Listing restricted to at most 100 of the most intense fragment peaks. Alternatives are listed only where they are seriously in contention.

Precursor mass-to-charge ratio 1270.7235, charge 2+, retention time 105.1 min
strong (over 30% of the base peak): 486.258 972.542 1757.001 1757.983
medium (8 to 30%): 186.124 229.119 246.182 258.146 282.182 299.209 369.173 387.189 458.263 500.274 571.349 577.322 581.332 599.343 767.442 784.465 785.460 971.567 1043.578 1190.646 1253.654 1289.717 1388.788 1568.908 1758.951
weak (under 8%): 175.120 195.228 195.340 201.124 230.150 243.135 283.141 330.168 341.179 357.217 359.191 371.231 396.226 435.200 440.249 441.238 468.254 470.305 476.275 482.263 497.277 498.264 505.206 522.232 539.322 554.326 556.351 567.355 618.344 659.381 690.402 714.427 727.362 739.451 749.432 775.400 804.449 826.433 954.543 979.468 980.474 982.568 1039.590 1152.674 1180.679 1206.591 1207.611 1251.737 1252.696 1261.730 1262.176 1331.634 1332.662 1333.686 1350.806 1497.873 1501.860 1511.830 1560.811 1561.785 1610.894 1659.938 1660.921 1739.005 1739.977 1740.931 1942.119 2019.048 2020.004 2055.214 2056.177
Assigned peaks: y17 at 1757.001; y9 at 972.542; b5 at 486.258; b4 at 387.189; b6 at 599.343; y10 at 1043.578; y11 at 1190.646; y4-18 at 458.263; internal LK(cam) at 299.209; internal TGV at 258.146; b15 at 1568.908; y13 at 1388.788; y12 at 1289.717; y5 at 577.322; y2 at 246.182; b7 at 784.465; y18^2 at 971.567; b6-18 at 581.332; a6 at 571.349; b2 at 229.119; b13 at 1350.806; internal TGVL at 371.231; y4 at 476.275; b12 at 1251.737; internal PAN at 283.141; y17-17 at 1739.977; y3-18 at 357.217; b14 at 1497.873; y18 at 1942.119; internal PGTIVV at 567.355; b11 at 1152.674; y16 at 1659.938; y14 at 1501.860; internal PANI at 396.226; y6 at 690.402; y7 at 804.449; b3 at 330.168; a4 at 359.191; parent-18^2 at 1261.730; b10 at 1039.590; internal PANIT at 497.277; a2 at 201.124; b19^2 at 982.568
ID: VETGVLK(cam)PGTIVVFAPANITTEVK (fairly confident)
Modifications: carbamidomethylation on K7
Chemical formula: C116H194N28O35
Monoisotopic mass: 2539.4261 Da
Share of listed intensity explained: 56%
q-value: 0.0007
Measured neutral mass: 2539.432 Da

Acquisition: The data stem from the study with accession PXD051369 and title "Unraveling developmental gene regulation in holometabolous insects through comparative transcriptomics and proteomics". Species: Bombyx mori. Recorded for this sample: material: whole animal; time: pupa, day 3 post-pupation; stage: pupa. Digested with trypsin. Data were collected with HCD fragmentation on Orbitrap Exploris 480.